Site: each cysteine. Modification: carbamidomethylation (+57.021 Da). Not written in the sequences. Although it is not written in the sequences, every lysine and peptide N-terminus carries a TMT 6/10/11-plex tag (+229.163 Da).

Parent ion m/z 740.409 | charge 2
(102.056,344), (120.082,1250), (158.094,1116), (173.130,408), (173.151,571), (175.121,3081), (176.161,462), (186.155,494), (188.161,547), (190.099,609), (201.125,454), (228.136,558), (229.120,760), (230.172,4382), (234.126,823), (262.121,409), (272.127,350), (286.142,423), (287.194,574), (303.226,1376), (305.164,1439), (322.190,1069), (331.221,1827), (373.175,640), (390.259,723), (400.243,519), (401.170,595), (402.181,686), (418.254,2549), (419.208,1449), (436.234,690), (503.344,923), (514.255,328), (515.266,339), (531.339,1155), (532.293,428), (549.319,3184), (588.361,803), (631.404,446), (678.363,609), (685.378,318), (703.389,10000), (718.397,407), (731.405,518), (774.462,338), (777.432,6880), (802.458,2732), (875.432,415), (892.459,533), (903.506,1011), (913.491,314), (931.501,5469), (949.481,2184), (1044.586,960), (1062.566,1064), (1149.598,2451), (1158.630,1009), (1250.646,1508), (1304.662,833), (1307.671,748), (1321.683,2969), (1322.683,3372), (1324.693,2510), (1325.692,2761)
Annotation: 175.121 y_1 +R, 322.190 y_2 +F, 436.234 y_3 +N, 549.319 y_4 +L, 678.363 y_5 +E, 777.432 y_6 +V, 892.459 y_7 +D, 949.481 y_8 +G, 1062.566 y_9 +I, 1149.598 y_10 +S, 331.221 b_1 +T, 418.254 b_2 +S, 531.339 b_3 +I, 588.361 b_4 +G, 703.389 b_5 +D, 802.458 b_6 +V, 931.501 b_7 +E, 1044.586 b_8 +L, 1158.630 b_9 +N, 158.094 y_1-NH3, 305.164 y_2-NH3, 419.208 y_3-NH3, 532.293 y_4-NH3, 875.432 y_7-NH3, 400.243 b_2-H2O, 685.378 b_5-H2O, 913.491 b_7-H2O, 303.226 a_1, 390.259 a_2, 503.344 a_3, 774.462 a_6, 903.506 a_7, 731.405 prec-H2O 2+, 173.130 int(SI-CO), 201.125 int(SI), 228.136 int(LN), 229.120 int(VE), 234.126 int(NF-CO), 262.121 int(NF), 272.127 int(GDV), 286.142 int(IGD), 373.175 int(SIGD), 401.170 int(GDVE), 102.056 immonium E, 120.082 immonium F, 230.172 intact tag
Putative IDs: {"TSIGDVELNFR": "secure"}
Mods: only the fixed ones
Theoretical neutral mass: 1478.7932 Da
Share of listed intensity explained: 78%
Residues the ladder does not order: none

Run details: The sample was sourced from Desulfitobacterium hafniense DCB-2. Sample details: strain: DCB-2; material: cells; extract: OFF-Gel peptide fraction; fraction: 02. Protease: trypsin. Data were collected with HCD fragmentation on Orbitrap Fusion Lumos.